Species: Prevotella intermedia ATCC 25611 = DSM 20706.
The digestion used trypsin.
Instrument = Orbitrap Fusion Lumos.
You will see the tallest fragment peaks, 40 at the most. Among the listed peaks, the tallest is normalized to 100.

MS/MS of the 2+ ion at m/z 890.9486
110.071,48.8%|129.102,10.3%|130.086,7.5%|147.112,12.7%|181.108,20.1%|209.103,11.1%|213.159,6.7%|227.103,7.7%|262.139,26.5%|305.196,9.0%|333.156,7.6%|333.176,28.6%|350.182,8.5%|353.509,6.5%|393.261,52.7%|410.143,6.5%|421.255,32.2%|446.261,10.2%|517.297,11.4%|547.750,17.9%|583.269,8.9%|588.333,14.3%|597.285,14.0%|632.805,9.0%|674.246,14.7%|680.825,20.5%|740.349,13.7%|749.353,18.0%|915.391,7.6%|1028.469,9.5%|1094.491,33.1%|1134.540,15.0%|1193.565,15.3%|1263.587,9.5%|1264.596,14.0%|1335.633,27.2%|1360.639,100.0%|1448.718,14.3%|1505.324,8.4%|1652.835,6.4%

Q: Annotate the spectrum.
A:
- y1+ +K, 147.112
- y2+ +D, 262.139
- y3+ +A, 333.176
- y4+ +L, 446.261
- y5+ +A, 517.297
- y6+ +A, 588.333
- y11+, 1134.540
- y12+ +E, 1263.587
- y13+ +P, 1360.639
- y13++, 680.825
- y14++ +H, 749.353
- b2+ +VL, 213.159
- b4+ +AH, 421.255
- b10+, 1094.491
- b10++, 547.750
- b11+ +V, 1193.565
- b11++, 597.285
- b12+ +A, 1264.596
- b12++, 632.805
- b13+ +A, 1335.633
- b14+ +L, 1448.718
- y1-H2O+, 129.102
- y1-NH3+, 130.086
- y14-H2O++, 740.349
- a4+, 393.261
- int(AH-CO), 181.108
- int(AH), 209.103
- int(PE), 227.103
- int(PEC[Carbamidomethyl]TGE), 674.246
- immonium H, 110.071

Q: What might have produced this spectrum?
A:
1. VLAHPEC[Carbamidomethyl]TGEVAALADK [99%]

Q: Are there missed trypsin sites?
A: Count: 0.

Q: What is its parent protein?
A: Quinolinate synthase (nadA, A0A2G8IBR4), residues 211 to 227.